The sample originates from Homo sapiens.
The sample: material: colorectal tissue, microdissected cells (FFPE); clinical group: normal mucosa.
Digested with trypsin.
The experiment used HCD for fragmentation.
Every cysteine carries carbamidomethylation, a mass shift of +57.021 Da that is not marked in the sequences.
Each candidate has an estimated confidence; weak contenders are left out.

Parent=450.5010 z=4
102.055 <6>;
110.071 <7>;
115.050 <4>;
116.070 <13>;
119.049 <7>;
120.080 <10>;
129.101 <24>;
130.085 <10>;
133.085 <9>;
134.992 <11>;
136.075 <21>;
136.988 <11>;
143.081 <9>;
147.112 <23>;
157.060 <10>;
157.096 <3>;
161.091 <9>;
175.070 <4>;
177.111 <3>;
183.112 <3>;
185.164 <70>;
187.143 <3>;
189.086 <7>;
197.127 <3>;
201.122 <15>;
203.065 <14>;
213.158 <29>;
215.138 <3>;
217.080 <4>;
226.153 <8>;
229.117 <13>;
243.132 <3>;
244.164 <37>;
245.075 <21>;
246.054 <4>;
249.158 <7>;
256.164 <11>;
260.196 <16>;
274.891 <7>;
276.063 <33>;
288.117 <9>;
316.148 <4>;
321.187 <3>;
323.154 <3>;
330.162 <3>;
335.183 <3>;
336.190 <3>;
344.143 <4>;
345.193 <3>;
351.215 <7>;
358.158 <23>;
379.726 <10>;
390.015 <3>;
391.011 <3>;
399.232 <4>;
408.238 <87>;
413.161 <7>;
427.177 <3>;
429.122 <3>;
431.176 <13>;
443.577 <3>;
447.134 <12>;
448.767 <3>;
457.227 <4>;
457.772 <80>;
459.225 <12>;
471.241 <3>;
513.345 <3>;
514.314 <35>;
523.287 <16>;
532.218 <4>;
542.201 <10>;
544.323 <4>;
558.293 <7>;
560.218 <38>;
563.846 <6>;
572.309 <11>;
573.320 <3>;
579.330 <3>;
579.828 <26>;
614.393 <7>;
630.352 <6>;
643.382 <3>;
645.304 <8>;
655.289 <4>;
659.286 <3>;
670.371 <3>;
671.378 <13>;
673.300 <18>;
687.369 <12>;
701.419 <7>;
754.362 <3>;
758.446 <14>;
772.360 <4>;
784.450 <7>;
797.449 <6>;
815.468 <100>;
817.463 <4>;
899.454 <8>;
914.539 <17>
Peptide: SDIDEIVLVGGSTRIPK
Chance of being right: 0.99
Formula: C78H135N21O27
Intensity explained: 68%
From protein: Endoplasmic reticulum chaperone BiP (HSPA5, P11021)
Species: Homo sapiens
Ions assigned:
* 102.055 = imm E
* 115.050 = internal-GG
* 129.101 = y1-H2O
* 130.085 = y1-NH3
* 147.112 = y1
* 157.096 = internal-VG
* 161.091 = internal-ST-CO
* 175.070 = a2
* 185.164 = internal-IV-CO
* 189.086 = internal-ST
* 201.122 = internal-DI-CO
* 203.065 = b2
* 213.158 = internal-IV
* 215.138 = internal-EI-CO
* 217.080 = internal-DE-CO
* 226.153 = y2-H2O
* 229.117 = internal-DI
* 243.132 = internal-EI
* 244.164 = y2
* 245.075 = internal-DE
* 316.148 = b3
* 344.143 = internal-DID
* 351.215 = y6^2+
* 358.158 = internal-IDE
* 379.726 = y7^2+
* 399.232 = y8-H2O^2+
* 408.238 = y8^2+
* 413.161 = b4-H2O
* 431.176 = b4
* 448.767 = y9-H2O^2+
* 457.227 = internal-DEIV
* 457.772 = y9^2+
* 471.241 = internal-IDEI
* 513.345 = y4
* 514.314 = y10^2+
* 532.218 = a5
* 542.201 = b5-H2O
* 560.218 = b5
* 563.846 = y11^2+
* 614.393 = y5
* 645.304 = a6
* 655.289 = b6-H2O
* 673.300 = b6
* 701.419 = y6
* 754.362 = b7-H2O
* 758.446 = y7
* 772.360 = b7
* 797.449 = y8-H2O
* 815.468 = y8
* 914.539 = y9